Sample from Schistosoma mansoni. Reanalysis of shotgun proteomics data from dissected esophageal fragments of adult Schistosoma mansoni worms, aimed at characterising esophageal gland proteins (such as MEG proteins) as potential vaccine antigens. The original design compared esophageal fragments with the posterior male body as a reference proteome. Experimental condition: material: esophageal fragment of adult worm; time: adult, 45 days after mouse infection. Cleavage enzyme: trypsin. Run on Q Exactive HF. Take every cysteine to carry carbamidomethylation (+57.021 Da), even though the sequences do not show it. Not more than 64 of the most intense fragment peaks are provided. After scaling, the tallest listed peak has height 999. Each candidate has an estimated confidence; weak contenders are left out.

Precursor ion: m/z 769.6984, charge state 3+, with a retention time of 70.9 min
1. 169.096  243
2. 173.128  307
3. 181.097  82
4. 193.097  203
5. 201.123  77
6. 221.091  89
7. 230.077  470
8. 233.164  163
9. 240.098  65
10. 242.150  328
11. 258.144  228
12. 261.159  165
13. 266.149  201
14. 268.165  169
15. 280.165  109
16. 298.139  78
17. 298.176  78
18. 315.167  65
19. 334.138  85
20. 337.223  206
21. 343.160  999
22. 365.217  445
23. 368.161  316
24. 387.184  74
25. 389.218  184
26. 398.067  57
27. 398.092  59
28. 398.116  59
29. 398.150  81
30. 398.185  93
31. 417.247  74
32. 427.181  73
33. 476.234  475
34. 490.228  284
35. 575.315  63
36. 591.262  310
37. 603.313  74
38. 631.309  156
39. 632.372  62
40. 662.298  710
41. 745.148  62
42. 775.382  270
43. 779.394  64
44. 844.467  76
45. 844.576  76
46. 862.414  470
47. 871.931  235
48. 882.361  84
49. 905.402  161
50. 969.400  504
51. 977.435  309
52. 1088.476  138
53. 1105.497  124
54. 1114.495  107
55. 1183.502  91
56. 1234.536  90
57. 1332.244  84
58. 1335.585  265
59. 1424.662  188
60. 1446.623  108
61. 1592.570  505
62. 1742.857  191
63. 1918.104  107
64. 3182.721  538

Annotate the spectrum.
476.234 y4; 591.262 y5 +D; 662.298 y6 +A; 775.382 y7 +L; 862.414 y8 +S; 977.435 y9 +D; 1105.497 y10 +Q; 1234.536 y11 +E; 1335.585 y12 +T; 230.077 b2 +ND; 343.160 b3 +L; 490.228 b4 +F; 603.313 b5 +L; 258.144 y2-H2O; 387.184 y3-H2O; 1088.476 y10-NH3; 1446.623 y13-NH3; 315.167 a3; 575.315 a5; 173.128 int(SL-CO); 201.123 int(SL); 233.164 int(LF-CO); 242.150 int(LQ); 261.159 int(LF); 389.218 int(FLQ)

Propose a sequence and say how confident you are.
#1 NDLFLQLQTEQDSLADAEEK (very likely, 90%)

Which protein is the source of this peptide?
Paramyosin (A0A3Q0KIP4), residues 871 to 890 (not unique: other genes encoding it, 4).

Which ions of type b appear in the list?
b2, b3, b4 and b5.